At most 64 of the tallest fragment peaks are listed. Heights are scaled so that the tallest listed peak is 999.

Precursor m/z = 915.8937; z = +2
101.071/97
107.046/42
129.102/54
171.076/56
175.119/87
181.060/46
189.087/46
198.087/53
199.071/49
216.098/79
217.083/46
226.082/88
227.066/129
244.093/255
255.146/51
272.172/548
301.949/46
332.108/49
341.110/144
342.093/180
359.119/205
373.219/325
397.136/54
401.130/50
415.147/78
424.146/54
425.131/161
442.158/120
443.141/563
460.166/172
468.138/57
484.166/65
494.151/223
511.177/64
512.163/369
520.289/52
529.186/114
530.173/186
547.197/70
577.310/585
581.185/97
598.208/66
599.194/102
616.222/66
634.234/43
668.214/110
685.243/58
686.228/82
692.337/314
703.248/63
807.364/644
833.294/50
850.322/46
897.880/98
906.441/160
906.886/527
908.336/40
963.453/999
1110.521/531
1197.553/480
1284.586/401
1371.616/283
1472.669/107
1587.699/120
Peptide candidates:
#1 QDDTSSSFGVDDGFTPR, 0.99
Molecular formula: C76H111N21O32 | Theoretical neutral mass: 1829.7704 Da | Precursor error: +1.3 ppm | Share of listed intensity explained: 80% | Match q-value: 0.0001 | Source protein: Probable methyltransferase PMT3 (At4g14360, Q93YV7) | Residues: 58-74 | Precursor neutral mass: 1829.773 Da
Annotated peaks: y1 (175.119); y2 (272.172); y3 (373.219); y4 (520.289); y5 (577.310); y6 (692.337); y7 (807.364); y9 (963.453); y10 (1110.521); y11 (1197.553); y12 (1284.586); y13 (1371.616); y14 (1472.669); y15 (1587.699); b2 (244.093); b3 (359.119); b4 (460.166); b5 (547.197); b6 (634.234); y2-NH3 (255.146); b2-H2O (226.082); b2-NH3 (227.066); b3-H2O (341.110); b3-NH3 (342.093); b4-H2O (442.158); b4-NH3 (443.141); b5-H2O (529.186); b5-NH3 (530.173); b6-H2O (616.222); b7-H2O (703.248); b8-H2O (850.322); b9-NH3 (908.336); a1 (101.071); a2 (216.098); p-H2O 2+ (906.886); int(TS-H2O) (171.076); int(TS) (189.087); int(DT-H2O) (199.071); int(DT) (217.083); int(DDT) (332.108)

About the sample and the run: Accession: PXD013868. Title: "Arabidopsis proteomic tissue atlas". The biological material was derived from Arabidopsis thaliana. The sample: strain: Columbia-0; genotype: wild type. Peptides were produced with trypsin as the protease. Fragmentation was carried out by HCD, with Q Exactive HF as the instrument.